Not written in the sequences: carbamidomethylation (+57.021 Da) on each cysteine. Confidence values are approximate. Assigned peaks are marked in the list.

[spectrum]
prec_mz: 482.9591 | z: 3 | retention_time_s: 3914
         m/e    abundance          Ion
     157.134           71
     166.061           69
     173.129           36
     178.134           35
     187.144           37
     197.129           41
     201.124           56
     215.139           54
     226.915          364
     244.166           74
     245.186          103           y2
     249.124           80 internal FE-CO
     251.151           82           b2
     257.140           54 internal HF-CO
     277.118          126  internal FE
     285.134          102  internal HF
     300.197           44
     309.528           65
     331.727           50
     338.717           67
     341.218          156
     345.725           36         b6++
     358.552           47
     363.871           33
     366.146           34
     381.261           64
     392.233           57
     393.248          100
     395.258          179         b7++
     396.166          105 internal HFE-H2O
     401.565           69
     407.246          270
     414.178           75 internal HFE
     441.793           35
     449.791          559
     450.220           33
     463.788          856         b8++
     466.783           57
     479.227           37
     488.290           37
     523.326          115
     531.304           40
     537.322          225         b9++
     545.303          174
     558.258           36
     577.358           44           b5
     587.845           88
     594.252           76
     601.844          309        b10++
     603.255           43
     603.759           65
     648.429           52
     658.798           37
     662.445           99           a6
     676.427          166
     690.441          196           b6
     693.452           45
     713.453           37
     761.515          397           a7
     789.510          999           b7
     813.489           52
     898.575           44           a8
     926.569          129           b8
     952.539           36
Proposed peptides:
1. LHRLGLVHFELL [99%]
Chemical formula: C69H111N19O15
Calculated monoisotopic mass: 1445.8507 Da
Mass error: +3.3 ppm
Cleavages seen: 7 of 11
Measured neutral mass: 1445.855 Da
Termini: one end was not made by the enzyme

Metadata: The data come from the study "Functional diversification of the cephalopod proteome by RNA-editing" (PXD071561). Taxonomy: Doryteuthis pealeii. Protease for the digest: trypsin. Precursors were fragmented using HCD; instrument: Orbitrap Exploris 480.